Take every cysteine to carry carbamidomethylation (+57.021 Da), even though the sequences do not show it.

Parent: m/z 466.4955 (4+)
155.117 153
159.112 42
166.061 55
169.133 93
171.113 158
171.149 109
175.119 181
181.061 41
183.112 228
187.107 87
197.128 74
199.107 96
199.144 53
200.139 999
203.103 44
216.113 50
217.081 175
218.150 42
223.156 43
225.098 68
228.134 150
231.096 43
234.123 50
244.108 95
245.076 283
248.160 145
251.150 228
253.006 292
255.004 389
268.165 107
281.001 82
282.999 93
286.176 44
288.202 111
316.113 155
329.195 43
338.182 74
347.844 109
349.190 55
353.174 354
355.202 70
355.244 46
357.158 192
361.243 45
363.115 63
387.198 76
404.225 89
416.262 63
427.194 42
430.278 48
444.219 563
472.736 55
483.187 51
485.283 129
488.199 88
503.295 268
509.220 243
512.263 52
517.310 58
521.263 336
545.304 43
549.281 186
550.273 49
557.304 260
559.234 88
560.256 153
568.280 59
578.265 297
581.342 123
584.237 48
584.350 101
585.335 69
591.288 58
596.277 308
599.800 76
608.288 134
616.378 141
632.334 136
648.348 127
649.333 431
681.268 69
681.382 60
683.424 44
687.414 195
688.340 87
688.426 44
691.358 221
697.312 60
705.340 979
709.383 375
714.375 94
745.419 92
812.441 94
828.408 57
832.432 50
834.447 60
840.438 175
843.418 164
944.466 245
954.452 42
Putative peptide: IHSGGGSILPTEESHITK (0.99)
Modifications: none
Calculated monoisotopic mass: 1861.9534 Da
Precursor mass error: -0.3 ppm
Backbone bonds with an ion: 10 of 17
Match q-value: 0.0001
Organism: Ruegeria pomeroyi
Precursor neutral mass: 1861.953 Da
Interpreted peaks:
223.156,a2
248.160,y2
251.150,b2
338.182,b3
347.844,y9+++
361.243,y3
472.736,y8++
521.263,y9++
568.280,a7
578.265,b7-H2O
585.335,y5
596.277,b7
714.375,y6
843.418,y7
944.466,y8
Likely also present: NLPVCMAK, charge 2, m/z 466.74; its peaks: y2 218.150, b2 228.134, y3 349.190, y4 509.220, y5 608.288, y6 705.340

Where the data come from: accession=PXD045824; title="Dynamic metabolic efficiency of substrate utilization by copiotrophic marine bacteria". Organisms in this study: Alteromonas macleodii and Ruegeria pomeroyi DSS-3. Experimental condition: strain: DSS-3; material: cells; medium: acetate. Protease used: trypsin. Analysis was carried out on Orbitrap Fusion.